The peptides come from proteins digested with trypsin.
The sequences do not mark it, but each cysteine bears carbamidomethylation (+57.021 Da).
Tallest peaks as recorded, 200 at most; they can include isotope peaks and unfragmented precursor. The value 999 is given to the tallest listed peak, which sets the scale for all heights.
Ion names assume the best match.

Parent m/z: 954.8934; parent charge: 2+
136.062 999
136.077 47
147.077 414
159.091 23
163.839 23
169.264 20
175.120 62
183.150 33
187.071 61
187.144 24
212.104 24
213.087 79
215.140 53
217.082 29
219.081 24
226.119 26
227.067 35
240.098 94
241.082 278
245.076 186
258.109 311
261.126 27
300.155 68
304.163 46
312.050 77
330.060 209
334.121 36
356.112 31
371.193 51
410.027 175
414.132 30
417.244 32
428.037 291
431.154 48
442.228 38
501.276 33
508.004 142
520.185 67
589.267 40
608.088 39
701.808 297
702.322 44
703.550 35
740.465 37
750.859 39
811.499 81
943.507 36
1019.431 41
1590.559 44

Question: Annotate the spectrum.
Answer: 147.077 -> y1 +Q; 520.185 -> y4 +EDE; 187.071 -> b2 +DA; 300.155 -> b3 +I; 371.193 -> b4 +A; 442.228 -> b5 +A; 589.267 -> b6 +M[+15.9949]; 258.109 -> y2-H2O; 431.154 -> internal WDE; 159.091 -> Imm-W

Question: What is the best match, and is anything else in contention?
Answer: {"DAIAAM[+15.9949]WDELQEEDEQ": 0.99}

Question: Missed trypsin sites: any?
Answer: Zero.